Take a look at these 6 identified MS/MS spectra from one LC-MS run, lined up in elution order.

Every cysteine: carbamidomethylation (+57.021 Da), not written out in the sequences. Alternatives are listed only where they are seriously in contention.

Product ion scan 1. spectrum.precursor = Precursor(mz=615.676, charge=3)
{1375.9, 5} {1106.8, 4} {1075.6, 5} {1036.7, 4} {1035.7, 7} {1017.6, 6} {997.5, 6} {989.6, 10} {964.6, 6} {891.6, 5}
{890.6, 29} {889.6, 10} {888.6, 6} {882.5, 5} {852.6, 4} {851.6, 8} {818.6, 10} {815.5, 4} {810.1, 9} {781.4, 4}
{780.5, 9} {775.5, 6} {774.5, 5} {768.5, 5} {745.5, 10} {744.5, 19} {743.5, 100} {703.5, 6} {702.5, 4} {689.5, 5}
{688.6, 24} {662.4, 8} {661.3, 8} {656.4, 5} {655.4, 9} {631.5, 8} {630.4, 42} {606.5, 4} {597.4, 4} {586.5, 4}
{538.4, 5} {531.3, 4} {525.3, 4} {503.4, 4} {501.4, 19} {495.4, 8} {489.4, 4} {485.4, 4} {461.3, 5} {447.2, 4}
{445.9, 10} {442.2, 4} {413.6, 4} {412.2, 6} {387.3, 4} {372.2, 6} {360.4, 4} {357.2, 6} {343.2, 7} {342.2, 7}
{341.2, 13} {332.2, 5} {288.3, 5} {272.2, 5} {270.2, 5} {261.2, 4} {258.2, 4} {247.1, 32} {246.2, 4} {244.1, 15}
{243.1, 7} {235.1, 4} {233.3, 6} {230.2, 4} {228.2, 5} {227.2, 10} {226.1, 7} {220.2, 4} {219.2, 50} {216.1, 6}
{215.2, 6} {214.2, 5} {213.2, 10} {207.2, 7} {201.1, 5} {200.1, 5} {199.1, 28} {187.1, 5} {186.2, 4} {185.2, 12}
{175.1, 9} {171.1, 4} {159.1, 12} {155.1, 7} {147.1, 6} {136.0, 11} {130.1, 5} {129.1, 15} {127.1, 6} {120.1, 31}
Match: IINEPTAAALAYGLDKGK 99%
Marked peaks: 147.1 -> y1; 332.2 -> y3; 447.2 -> y4; 780.5 -> y7; 851.6 -> y8; 964.6 -> y9; 1035.7 -> y10; 688.6 -> y14 2+; 810.1 -> y16 2+; 227.2 -> b2; 341.2 -> b3; 129.1 -> y1-H2O; 187.1 -> y2-NH3; 199.1 -> a2; 136.0 -> imm. Y; 781.4 -> y7 13C; 852.6 -> y8 13C; 1036.7 -> y10 13C

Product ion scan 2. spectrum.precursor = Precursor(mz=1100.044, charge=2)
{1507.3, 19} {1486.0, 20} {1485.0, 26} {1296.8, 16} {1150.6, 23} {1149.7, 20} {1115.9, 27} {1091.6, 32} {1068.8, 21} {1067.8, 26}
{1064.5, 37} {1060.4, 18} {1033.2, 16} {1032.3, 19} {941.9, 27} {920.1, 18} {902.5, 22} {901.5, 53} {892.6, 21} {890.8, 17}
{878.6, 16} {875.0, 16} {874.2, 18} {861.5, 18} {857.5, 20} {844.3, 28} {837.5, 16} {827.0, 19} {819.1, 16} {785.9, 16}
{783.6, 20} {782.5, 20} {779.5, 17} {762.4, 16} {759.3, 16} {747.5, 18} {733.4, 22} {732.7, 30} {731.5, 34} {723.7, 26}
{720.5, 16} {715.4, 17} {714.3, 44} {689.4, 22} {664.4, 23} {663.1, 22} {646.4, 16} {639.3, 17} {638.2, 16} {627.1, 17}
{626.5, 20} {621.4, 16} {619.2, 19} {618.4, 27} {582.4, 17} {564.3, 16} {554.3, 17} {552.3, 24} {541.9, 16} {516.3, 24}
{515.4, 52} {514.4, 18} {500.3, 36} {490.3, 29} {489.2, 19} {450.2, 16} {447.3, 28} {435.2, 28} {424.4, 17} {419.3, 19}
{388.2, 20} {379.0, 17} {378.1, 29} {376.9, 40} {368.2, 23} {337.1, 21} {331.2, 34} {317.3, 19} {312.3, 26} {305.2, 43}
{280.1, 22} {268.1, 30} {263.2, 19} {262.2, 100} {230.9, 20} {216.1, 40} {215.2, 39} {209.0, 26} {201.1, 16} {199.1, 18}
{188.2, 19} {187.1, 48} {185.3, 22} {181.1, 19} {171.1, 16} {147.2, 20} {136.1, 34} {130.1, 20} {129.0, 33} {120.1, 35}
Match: HANNNIDIQEFM[Oxidation]IQPISAK 95%
Marked peaks: 147.2 -> y1; 305.2 -> y3; 515.4 -> y5; 209.0 -> b2; 664.4 -> b6; 779.5 -> b7; 892.6 -> b8; 1149.7 -> b10; 1296.8 -> b11; 129.0 -> y1-H2O; 419.3 -> b4-H2O; 646.4 -> b6-H2O; 762.4 -> b7-NH3; 181.1 -> a2; 120.1 -> imm. F; 516.3 -> y5 13C

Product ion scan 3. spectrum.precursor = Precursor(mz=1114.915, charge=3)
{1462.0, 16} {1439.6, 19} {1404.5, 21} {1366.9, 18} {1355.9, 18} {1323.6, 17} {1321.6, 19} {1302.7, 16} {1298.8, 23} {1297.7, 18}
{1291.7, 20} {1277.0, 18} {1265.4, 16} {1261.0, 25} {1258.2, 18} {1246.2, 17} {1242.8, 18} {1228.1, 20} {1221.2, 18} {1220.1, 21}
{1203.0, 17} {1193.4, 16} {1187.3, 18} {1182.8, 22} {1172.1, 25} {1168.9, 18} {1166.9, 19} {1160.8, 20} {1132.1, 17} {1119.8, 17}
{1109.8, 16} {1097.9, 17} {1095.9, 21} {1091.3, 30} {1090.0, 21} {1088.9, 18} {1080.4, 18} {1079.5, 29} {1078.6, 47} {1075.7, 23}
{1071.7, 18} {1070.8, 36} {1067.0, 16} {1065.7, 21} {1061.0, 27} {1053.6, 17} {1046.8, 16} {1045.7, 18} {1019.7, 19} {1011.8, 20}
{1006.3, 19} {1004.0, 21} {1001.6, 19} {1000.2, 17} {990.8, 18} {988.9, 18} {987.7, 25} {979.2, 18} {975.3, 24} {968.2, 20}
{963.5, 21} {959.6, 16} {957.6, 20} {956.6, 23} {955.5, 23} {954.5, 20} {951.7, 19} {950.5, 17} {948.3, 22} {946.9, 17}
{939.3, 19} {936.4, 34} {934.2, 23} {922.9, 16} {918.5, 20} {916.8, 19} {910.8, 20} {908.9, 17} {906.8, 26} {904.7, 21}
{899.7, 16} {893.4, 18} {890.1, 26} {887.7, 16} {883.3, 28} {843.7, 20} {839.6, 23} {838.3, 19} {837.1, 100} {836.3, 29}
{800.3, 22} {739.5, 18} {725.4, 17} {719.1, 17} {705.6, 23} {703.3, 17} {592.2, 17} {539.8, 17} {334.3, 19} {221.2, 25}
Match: GYLSPYFINKPETGIVELENPYILMADKK 90%
Marked peaks: 705.6 -> y6; 1078.6 -> y9; 1321.6 -> y11; 1258.2 -> y22 2+; 1462.0 -> y25 2+; 221.2 -> b2; 334.3 -> b3; 1011.8 -> b18 2+; 1079.5 -> y9 13C

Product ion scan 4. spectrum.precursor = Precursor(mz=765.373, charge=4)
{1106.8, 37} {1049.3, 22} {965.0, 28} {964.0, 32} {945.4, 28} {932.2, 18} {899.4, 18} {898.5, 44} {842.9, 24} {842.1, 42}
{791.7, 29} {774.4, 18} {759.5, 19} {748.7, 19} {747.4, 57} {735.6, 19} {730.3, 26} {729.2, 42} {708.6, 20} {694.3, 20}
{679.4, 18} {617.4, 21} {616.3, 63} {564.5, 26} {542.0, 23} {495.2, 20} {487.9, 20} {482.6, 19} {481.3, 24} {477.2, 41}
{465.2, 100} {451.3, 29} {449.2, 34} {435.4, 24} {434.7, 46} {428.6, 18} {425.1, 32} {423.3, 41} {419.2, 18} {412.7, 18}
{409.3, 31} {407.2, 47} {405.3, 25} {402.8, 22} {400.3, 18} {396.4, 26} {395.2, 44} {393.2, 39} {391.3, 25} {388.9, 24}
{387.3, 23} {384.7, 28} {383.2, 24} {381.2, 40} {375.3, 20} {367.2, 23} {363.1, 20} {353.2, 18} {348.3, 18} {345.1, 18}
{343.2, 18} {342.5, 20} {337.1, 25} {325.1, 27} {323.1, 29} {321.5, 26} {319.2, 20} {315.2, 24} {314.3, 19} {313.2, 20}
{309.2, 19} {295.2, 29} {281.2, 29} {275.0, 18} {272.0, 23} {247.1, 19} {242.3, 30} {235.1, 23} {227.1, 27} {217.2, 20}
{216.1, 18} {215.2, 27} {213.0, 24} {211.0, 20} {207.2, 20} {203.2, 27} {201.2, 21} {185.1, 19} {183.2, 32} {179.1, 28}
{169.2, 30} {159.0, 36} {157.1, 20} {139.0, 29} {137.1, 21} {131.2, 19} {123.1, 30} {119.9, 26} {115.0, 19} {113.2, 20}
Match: SALQYAASVAGLMITTECM[Oxidation]VTDLPKEDK 99%
Marked peaks: 391.3 -> y3; 616.3 -> y5; 729.2 -> y6; 945.4 -> y8; 842.1 -> y14 2+; 898.5 -> y15 2+; 964.0 -> y16 2+; 159.0 -> b2; 272.0 -> b3; 617.4 -> y5 13C

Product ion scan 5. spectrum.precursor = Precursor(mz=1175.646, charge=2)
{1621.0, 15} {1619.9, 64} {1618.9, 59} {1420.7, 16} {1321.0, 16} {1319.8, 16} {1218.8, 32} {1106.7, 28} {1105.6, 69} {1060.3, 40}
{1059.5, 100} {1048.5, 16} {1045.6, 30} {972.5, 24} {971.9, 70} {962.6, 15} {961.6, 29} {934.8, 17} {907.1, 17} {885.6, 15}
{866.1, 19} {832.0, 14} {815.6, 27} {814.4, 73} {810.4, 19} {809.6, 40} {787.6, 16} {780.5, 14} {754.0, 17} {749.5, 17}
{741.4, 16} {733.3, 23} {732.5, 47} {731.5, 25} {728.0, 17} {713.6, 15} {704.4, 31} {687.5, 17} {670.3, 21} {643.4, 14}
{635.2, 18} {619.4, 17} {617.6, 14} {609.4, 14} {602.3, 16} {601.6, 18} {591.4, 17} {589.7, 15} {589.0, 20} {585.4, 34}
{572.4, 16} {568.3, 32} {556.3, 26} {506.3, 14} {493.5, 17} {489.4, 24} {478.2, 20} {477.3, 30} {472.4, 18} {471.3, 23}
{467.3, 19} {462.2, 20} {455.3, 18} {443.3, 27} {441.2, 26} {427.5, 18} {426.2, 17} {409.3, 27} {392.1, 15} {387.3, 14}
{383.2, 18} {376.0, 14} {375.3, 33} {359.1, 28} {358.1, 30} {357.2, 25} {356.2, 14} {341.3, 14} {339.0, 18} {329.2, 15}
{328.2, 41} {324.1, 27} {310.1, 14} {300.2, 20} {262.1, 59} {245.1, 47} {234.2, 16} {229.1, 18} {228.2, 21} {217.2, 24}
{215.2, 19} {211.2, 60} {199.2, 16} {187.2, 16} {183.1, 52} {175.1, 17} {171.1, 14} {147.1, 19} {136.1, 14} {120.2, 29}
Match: FNFPILPTTTIGSFPQTISIR 99%
Marked peaks: 175.1 -> y1; 375.3 -> y3; 814.4 -> y7; 961.6 -> y8; 1048.5 -> y9; 1105.6 -> y10; 1218.8 -> y11; 1319.8 -> y12; 1420.7 -> y13; 1618.9 -> y15; 971.9 -> y18 2+; 262.1 -> b2; 409.3 -> b3; 506.3 -> b4; 619.4 -> b5; 732.5 -> b6; 357.2 -> y3-H2O; 471.3 -> y4-NH3; 245.1 -> b2-NH3; 392.1 -> b3-NH3; 602.3 -> b5-NH3; 234.2 -> a2; 591.4 -> a5; 733.3 -> b6 13C; 962.6 -> y8 13C; 1106.7 -> y10 13C; 1321.0 -> y12 13C; 1619.9 -> y15 13C

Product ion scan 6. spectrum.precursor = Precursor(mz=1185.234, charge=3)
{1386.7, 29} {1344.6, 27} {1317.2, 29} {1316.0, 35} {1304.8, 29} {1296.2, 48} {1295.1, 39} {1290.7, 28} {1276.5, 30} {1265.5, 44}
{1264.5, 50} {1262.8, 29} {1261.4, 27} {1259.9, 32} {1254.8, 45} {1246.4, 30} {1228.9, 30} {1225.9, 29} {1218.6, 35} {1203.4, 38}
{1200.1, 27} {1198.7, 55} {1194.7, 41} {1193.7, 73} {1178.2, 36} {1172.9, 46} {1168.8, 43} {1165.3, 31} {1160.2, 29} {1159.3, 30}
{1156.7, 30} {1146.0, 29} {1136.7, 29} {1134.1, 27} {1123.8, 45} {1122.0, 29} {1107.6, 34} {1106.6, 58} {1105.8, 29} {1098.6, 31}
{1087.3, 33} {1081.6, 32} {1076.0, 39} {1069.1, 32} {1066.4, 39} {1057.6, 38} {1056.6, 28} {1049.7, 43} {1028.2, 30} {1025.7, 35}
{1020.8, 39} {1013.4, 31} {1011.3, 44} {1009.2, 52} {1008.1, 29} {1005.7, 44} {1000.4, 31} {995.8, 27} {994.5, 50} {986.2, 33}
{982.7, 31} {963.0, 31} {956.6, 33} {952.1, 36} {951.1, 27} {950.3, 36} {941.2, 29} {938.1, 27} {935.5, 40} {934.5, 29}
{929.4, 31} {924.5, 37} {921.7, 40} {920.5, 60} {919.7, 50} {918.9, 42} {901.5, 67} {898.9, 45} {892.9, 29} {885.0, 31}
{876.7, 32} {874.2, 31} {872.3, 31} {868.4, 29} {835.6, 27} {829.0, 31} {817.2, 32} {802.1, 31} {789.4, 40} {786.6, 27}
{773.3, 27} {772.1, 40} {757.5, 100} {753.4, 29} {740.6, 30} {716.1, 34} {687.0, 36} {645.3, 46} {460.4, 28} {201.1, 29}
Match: AEVMDVANAVLDGSDAVMLSAETASGEYPAETVIK 90%
Marked peaks: 460.4 -> y4; 757.5 -> y7; 920.5 -> y8; 1049.7 -> y9; 1106.6 -> y10; 1193.7 -> y11; 201.1 -> b2; 645.3 -> b6; 901.5 -> b9; 1146.0 -> b23 2+; 1136.7 -> b23-H2O 2+; 921.7 -> y8 13C; 1107.6 -> y10 13C; 1194.7 -> y11 13C

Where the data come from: Origin (species): Buchnera aphidicola str. APS (Acyrthosiphon pisum). Buchnera cells isolated from pea aphids, lysed (lysozyme, EDTA, Triton, DNase), pH 10, 5000g spins, 30,000g pellet in TET buffer; SDS-PAGE bands excised; C18 nanoLC-MS/MS on Orbitrap Fusion, HCD; SEQUEST/Proteome Discoverer. Enzyme: trypsin. The instrument used was Orbitrap Fusion. Low-resolution MS/MS; allow 0.5 m/z on fragment masses.